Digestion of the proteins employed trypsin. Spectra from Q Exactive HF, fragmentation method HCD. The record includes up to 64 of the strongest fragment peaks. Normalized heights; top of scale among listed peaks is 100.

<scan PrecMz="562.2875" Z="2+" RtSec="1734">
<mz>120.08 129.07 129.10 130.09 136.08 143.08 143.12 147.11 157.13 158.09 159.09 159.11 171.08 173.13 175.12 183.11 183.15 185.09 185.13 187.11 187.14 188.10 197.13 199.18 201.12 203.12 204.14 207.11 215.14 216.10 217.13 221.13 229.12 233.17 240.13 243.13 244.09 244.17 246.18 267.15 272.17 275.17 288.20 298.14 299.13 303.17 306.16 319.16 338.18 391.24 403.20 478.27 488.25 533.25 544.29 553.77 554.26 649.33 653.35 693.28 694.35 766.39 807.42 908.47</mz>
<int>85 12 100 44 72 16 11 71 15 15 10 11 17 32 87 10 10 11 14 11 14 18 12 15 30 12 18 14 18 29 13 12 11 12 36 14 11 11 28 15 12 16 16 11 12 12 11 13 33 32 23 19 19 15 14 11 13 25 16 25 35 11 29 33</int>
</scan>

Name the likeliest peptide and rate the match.
NTTLSESPFK (confidence 0.99)

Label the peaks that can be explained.
- 120.08: imm(F)
- 129.10: y1-H2O
- 130.09: y1-NH3
- 147.11: y1
- 188.10: a2
- 216.10: b2
- 299.13: b3-H2O
- 391.24: y3
- 478.27: y4
- 553.77: prec-NH3(2+)
- 694.35: y6
- 807.42: y7
- 908.47: y8